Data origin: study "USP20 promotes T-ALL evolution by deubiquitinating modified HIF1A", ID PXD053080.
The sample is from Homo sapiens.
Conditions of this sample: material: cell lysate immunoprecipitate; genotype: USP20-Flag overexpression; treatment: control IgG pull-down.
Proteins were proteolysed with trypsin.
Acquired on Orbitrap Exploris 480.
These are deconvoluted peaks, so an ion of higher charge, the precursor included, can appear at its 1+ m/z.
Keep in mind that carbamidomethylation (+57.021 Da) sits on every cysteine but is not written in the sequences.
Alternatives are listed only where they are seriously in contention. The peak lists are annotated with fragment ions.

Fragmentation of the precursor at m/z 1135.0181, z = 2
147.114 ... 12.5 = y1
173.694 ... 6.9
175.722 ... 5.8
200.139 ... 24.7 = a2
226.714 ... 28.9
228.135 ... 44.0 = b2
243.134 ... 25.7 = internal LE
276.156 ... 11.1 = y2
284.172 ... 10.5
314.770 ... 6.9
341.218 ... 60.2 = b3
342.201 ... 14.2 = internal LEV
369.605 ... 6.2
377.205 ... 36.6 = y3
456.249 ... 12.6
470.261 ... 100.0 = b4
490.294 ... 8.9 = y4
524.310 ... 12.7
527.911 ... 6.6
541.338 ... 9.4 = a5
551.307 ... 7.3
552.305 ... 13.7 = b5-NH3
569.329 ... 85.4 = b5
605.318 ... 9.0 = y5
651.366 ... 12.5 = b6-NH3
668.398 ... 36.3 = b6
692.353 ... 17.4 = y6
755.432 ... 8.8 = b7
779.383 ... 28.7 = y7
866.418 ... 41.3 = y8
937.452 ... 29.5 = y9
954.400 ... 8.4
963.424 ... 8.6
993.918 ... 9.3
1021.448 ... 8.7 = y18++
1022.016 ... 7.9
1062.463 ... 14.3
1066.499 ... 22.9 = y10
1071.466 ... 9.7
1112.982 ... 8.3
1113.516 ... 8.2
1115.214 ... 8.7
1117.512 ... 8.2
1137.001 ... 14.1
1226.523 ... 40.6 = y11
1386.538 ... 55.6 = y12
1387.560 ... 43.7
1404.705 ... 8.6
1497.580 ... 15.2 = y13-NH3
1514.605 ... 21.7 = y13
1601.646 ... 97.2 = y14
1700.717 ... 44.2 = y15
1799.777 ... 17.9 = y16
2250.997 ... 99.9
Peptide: NLLEVVSQCCEASSSDITEK, probability 0.99
Calculated monoisotopic mass: 2268.0250 Da
Precursor mass error: -1.5 ppm
Matched intensity: 72%
Bonds covered: 18 of 19
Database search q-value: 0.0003
Protein's organism: Homo sapiens
Neutral mass: 2268.022 Da
Cleavage: one end was not made by the enzyme
Order not fixed by the main ion series: N1-L2